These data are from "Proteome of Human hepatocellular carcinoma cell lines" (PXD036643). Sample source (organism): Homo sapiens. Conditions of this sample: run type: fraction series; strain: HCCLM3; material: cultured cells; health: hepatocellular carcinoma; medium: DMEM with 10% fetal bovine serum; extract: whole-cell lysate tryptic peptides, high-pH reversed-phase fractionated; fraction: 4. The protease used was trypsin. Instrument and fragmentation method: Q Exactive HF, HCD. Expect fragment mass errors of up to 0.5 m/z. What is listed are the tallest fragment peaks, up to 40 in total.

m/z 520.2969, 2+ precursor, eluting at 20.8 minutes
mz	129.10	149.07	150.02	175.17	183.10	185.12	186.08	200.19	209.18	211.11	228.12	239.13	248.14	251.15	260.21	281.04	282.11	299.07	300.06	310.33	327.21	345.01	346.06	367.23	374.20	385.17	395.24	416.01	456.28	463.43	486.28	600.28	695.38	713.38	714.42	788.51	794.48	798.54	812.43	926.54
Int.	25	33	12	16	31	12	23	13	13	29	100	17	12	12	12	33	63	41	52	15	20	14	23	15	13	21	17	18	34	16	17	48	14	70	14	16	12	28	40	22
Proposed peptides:
- LNVINTHTK (secure)
Modifications: none
Elemental formula: C45H78N14O14
Theoretical neutral mass: 1038.5822 Da
Share of listed intensity explained: 50%
Cleavages seen: 7 of 8
Taxon: Homo sapiens
Measured neutral mass: 1038.579 Da
Peptide ends: one end was not made by the enzyme
Order not shown by the fragments: T8-K9
Matched peaks: y1-H2O at 129.10, a2 at 200.19, b2-NH3 at 211.11, b2 at 228.12, y2 at 248.14, a3 at 299.07, b3 at 327.21, y3-H2O at 367.23, y3 at 385.17, y4 at 486.28, y5 at 600.28, y6-H2O at 695.38, y6 at 713.38, y6 iso1 at 714.42, y7-H2O at 794.48, y7 at 812.43, y8 at 926.54